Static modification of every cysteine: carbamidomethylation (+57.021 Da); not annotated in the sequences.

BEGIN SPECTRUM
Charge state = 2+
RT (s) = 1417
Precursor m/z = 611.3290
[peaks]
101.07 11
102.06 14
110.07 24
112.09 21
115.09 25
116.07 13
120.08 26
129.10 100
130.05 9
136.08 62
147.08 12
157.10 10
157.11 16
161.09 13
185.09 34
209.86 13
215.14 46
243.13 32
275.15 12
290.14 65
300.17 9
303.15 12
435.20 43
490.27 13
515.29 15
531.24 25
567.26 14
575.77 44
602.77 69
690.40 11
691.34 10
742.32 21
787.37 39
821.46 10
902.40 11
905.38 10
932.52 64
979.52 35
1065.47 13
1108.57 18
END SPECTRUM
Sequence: IEYERIKPSS (99%)
Mods: none; Formula: C54H88N14O18; Monoisotopic mass: 1220.6401 Da; Precursor error: +2.7 ppm; Bond coverage: 5 of 9; Residues whose order the peaks leave open: Y3-R5, I6-K7
Fragment assignments: 102.06 is Imm-E | 112.09 is Imm-R-NH3 | 136.08 is Imm-Y | 215.14 is a2 | 243.13 is b2 | 290.14 is y3 | 490.27 is y8²⁺ | 515.29 is b8²⁺ | 691.34 is b5 | 932.52 is b7 | 979.52 is y8 | 1108.57 is y9

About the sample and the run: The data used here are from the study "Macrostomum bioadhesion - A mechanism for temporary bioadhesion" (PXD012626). Sample from Macrostomum lignano. The proteins had been digested by Lys-N. Spectra were recorded on Q Exactive using HCD fragmentation.